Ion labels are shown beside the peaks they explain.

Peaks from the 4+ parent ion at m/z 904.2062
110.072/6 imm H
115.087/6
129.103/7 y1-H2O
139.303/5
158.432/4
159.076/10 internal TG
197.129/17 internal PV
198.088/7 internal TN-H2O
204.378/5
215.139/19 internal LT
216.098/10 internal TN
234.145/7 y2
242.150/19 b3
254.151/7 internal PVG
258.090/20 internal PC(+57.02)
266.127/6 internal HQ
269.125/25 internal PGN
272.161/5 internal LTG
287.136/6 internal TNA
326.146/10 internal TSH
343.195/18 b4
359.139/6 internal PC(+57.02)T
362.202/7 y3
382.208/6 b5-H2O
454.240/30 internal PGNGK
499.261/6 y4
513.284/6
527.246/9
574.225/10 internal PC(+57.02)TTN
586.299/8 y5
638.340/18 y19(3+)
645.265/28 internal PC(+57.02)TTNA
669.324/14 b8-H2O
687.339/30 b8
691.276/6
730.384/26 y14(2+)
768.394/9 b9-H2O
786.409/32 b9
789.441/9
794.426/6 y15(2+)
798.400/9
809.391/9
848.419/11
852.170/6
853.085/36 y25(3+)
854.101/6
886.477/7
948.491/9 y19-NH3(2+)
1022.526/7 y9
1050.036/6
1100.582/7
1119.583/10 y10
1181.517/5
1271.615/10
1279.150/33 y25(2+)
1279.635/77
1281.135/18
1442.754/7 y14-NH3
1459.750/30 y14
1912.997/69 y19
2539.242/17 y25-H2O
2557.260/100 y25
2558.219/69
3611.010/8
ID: GALTGGTEVSALPC(+57.02)TTNAPGNGKPVGSPHVVTSHQSK
Probability: 0.90
Elemental formula: C152H249N47O53S
Matched intensity: 72%
Bond coverage: 14 of 36
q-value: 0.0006
Species: Homo sapiens
Observed mass: 3612.796 Da

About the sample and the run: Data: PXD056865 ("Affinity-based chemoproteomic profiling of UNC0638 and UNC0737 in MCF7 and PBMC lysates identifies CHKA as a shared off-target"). Sample source (organism): Homo sapiens. Conditions of this sample: strain: MCF7; material: whole cell lysate; extract: affinity pull-down on immobilised UNC0965 (biotinylated UNC0638). Enzymatic digestion was performed using trypsin. Instrument | Q Exactive. The peak lists were processed by MaxQuant, which moves fragments of known charge to their 1+ m/z.